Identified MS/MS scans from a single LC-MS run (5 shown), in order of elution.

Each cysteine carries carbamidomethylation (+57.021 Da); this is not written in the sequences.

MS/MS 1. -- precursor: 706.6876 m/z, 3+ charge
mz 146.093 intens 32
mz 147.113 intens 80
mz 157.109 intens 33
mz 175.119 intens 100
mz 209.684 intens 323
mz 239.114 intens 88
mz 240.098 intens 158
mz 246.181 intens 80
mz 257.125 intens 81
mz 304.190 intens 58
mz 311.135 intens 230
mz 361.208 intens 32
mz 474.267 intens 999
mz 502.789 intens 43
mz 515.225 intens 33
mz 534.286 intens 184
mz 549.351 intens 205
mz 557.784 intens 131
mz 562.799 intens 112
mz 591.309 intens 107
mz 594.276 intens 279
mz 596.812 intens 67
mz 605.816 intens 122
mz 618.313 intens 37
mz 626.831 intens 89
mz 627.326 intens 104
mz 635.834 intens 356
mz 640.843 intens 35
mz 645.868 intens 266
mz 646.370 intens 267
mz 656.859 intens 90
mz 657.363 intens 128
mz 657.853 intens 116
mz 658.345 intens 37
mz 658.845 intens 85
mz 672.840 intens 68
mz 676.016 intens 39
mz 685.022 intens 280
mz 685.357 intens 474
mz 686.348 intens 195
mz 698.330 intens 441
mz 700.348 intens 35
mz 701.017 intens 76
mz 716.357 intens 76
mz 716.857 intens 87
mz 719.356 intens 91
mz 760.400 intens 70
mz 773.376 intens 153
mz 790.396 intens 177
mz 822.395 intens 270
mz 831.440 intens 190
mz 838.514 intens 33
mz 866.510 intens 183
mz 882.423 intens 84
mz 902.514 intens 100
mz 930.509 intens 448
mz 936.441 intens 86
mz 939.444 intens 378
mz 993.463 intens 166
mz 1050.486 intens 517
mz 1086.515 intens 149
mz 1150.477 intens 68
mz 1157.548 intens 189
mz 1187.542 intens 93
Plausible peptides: {"M[+15.9949]RLETLAVHGGYSPDPTTR picked at isotope +1": "99%"}
Annotation:
y1-H2O: 157.109
y1: 175.119
y4: 474.267
b9(2+): 534.286
b10(2+): 562.799
b11(2+): 591.309
y11(2+): 594.276
b12(2+): 672.840
precursor-CH4SO(3+): 685.022
precursor-CH4SO(3+) isotope: 685.357
y6: 686.348
precursor-H2O(3+): 700.348
b13(2+): 716.357
b13(2+) isotope: 716.857
b6: 760.400
y7: 773.376
b15(2+): 822.395
b7: 831.440
b8-CH4SO: 866.510
a8: 902.514
b8: 930.509
y8: 936.441
y9: 993.463
y10: 1050.486
y11: 1187.542

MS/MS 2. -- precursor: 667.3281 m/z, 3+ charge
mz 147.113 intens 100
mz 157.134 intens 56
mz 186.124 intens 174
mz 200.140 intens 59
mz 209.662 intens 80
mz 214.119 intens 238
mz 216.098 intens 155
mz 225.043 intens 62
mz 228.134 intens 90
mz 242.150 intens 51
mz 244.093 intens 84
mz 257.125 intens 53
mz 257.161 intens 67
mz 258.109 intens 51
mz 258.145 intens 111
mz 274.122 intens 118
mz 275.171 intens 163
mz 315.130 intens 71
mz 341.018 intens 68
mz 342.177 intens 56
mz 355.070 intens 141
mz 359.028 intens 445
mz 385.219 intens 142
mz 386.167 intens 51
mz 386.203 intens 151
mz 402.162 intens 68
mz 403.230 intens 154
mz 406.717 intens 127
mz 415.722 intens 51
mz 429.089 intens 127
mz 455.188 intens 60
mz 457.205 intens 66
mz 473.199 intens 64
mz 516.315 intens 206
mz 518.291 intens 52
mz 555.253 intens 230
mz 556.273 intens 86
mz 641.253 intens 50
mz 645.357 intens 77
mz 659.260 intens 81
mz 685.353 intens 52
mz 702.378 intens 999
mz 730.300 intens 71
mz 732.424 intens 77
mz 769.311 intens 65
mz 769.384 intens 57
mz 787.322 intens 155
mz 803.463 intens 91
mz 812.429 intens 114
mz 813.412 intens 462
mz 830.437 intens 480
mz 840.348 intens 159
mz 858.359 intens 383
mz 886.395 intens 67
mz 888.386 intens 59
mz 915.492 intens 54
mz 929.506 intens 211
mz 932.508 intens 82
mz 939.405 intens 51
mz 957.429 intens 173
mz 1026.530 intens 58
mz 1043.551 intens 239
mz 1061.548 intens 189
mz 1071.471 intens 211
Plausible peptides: {"ASN[+0.9840]QAGEAGAVNVQGEIQQK": "90%", "ASNQ[+0.9840]AGEAGAVNVQGEIQQK": "5%"}
Annotation (best match):
y1: 147.113
int. VN-CO: 186.124
int. VQ-CO: 200.140
int. VN: 214.119
int. N[+0.9840]Q-CO: 216.098
int. VQ: 228.134
int. IQ: 242.150
int. N[+0.9840]Q: 244.093
int. QQ: 257.125
y2-H2O: 257.161
int. AGE: 258.109
y2-NH3: 258.145
y2: 275.171
int. N[+0.9840]QA: 315.130
int. NVQ: 342.177
y3-H2O: 385.219
int. QAGE: 386.167
y3-NH3: 386.203
b4: 402.162
y3: 403.230
y7-H2O(2+): 406.717
y7(2+): 415.722
b5-H2O: 455.188
b5: 473.199
y4: 516.315
b7-H2O: 641.253
y5: 645.357
b7: 659.260
y6-NH3: 685.353
y6: 702.378
b8: 730.300
b9-H2O: 769.311
b9: 787.322
y7-H2O: 812.429
y7-NH3: 813.412
y7: 830.437
b10-H2O: 840.348
b10: 858.359
y8: 929.506
b11: 957.429
y9-NH3: 1026.530
y9: 1043.551
b12: 1071.471

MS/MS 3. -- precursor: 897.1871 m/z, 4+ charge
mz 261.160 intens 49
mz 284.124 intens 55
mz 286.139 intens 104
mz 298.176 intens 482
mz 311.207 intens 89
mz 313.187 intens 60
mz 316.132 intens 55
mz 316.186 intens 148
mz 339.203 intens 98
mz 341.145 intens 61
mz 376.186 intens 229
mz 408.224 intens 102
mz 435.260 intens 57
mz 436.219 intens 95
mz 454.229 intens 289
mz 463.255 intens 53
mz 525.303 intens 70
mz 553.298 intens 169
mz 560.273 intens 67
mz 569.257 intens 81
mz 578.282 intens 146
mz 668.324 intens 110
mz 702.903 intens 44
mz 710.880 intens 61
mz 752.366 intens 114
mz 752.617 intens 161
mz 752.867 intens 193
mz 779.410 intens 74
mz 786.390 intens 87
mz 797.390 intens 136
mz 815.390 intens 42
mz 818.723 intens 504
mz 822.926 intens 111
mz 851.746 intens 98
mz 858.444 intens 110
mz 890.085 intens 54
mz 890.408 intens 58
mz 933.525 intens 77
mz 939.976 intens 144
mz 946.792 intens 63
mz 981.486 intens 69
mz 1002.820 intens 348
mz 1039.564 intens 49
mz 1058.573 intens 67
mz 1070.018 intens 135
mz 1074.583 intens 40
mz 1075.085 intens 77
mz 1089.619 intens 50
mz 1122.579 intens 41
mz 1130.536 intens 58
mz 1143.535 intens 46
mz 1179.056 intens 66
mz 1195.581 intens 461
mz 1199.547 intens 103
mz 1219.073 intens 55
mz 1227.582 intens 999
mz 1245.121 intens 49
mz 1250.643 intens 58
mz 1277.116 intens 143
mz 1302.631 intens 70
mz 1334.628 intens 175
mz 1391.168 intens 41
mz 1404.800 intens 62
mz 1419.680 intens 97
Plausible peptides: {"TTLFDPAGLDVPAM[+15.9949]MEYASHSGTIEGFRGEVLR picked at isotope +2": "95%", "TTLFDPAGLDVPAMM[+15.9949]EYASHSGTIEGFRGEVLR picked at isotope +2": "5%"}
Annotation (best match):
int. LF: 261.160
int. DPA: 284.124
int. GLD: 286.139
b3-H2O: 298.176
int. PAM[+15.9949]: 316.132
b3: 316.186
int. PAGL: 339.203
int. DPAG: 341.145
int. LFD: 376.186
a4: 435.260
int. PAGLD: 454.229
b4: 463.255
int. PAGLDV: 553.298
b5-H2O: 560.273
b5: 578.282
y13(2+): 710.880
y14(2+): 779.410
y22(3+): 818.723
y15(2+): 822.926
y23(3+): 851.746
y16(2+): 858.444
y24(3+): 890.085
y8: 933.525
y17(2+): 939.976
y26(3+): 946.792
y28(3+): 1002.820
y19(2+): 1070.018
y20(2+): 1143.535
y21(2+): 1179.056
y22-CH4SO(2+): 1195.581
y22-NH3(2+): 1219.073
y22(2+): 1227.582
y23-CH4SO(2+): 1245.121
y23(2+): 1277.116
y24-CH4SO(2+): 1302.631
y24(2+): 1334.628
y25(2+): 1391.168
y26(2+): 1419.680

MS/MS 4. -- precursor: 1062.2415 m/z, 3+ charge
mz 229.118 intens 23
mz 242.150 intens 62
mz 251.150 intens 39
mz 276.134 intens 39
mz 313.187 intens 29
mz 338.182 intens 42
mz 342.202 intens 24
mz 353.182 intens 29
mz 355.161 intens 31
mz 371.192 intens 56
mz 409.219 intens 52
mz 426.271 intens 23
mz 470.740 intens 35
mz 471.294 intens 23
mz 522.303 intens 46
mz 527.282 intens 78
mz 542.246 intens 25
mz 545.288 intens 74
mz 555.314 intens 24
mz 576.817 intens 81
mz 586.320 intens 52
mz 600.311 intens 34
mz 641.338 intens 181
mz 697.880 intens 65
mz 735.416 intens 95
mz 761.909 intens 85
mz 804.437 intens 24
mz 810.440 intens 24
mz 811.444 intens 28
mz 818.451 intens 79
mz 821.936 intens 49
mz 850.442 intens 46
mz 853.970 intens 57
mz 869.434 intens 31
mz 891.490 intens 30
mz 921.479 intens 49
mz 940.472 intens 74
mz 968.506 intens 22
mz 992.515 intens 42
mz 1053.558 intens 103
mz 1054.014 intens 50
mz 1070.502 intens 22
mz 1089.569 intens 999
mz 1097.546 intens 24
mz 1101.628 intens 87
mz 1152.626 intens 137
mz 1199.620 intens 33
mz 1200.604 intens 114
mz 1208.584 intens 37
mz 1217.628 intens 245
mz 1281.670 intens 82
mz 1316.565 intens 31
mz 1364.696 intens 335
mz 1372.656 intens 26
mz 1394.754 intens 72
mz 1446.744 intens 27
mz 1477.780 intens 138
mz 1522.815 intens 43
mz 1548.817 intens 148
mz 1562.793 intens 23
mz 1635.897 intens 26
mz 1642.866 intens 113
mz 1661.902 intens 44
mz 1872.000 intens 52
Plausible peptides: {"ALSAKDPQELVELQIALFQPAADNVLAYR picked at isotope +1": "99%"}
Annotation:
int. VE: 229.118
int. LQ: 242.150
int. FQ: 276.134
int. QIA: 313.187
y2: 338.182
int. ELV: 342.202
int. QEL-H2O: 353.182
int. PQE: 355.161
int. QEL: 371.192
y3: 409.219
int. LQIA: 426.271
b9(2+): 470.740
b5: 471.294
y4: 522.303
b10(2+): 527.282
y10(2+): 545.288
b11(2+): 576.817
b6: 586.320
y11-H2O(2+): 600.311
b12(2+): 641.338
b13(2+): 697.880
y6: 735.416
b14(2+): 761.909
b15(2+): 818.451
y7: 850.442
b16(2+): 853.970
y8: 921.479
b9: 940.472
y9: 992.515
b10: 1053.558
y10: 1089.569
b11: 1152.626
y11-H2O: 1199.620
y11-NH3: 1200.604
y11: 1217.628
b12: 1281.670
y12: 1364.696
b13: 1394.754
y13: 1477.780
b14: 1522.815
y14: 1548.817
b15: 1635.897
y15: 1661.902

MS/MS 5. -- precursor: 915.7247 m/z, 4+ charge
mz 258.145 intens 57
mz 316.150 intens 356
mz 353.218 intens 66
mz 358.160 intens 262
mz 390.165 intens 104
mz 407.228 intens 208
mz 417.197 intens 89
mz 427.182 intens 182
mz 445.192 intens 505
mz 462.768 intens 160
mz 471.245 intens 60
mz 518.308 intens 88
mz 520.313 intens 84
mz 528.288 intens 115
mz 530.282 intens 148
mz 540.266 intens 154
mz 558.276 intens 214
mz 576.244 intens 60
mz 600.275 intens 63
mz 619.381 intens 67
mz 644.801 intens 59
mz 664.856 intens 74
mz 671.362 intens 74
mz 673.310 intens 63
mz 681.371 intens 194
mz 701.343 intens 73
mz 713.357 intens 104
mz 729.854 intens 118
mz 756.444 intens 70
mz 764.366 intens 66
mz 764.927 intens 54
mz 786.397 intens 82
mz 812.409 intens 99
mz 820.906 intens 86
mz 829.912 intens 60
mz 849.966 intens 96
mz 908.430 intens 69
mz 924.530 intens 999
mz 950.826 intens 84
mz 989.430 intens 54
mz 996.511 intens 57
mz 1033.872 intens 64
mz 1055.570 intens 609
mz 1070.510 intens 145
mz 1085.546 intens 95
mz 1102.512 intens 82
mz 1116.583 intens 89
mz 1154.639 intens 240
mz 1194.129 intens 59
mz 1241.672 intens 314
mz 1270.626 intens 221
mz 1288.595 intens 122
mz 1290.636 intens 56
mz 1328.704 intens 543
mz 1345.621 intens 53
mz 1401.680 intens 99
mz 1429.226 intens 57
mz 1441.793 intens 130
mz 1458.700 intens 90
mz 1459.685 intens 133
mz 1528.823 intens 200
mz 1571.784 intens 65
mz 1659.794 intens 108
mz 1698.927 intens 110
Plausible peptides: {"SLDEILEQDARPYEWLGLSLSSVMPAHVIYPK picked at isotope +3": "99%"}
Annotation:
int. GLS: 258.145
b3: 316.150
int. LDE: 358.160
int. PYE: 390.165
y3: 407.228
a4: 417.197
b4-H2O: 427.182
b4: 445.192
y8(2+): 462.768
int. LDEI: 471.245
int. PAHVI: 518.308
y4: 520.313
y9(2+): 528.288
a5: 530.282
b5-H2O: 540.266
b5: 558.276
int. PYEW: 576.244
y5: 619.381
y12(2+): 664.856
b6: 671.362
int. PAHVIY: 681.371
y6: 756.444
y16(2+): 849.966
y8: 924.530
y27(3+): 1033.872
y9: 1055.570
y10: 1154.639
y21(2+): 1194.129
y11: 1241.672
b11: 1270.626
y12: 1328.704
y25(2+): 1429.226
y13: 1441.793
y14: 1528.823
b14: 1659.794
y16: 1698.927

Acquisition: Taxonomy: Cupriavidus necator H16. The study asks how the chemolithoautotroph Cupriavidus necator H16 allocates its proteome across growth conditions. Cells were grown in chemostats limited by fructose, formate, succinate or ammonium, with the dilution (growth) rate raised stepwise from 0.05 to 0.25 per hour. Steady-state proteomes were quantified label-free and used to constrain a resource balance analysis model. Experimental condition: strain: H16 (DSM 428); genome: GCA_000009285.2; material: whole cells; setting: chemostat steady state; medium: minimal medium, ammonium limitation (fructose carbon source); dilution rate: 0.25 per hour. Digestion enzyme: trypsin. Instrument: Q Exactive HF; fragmentation: HCD.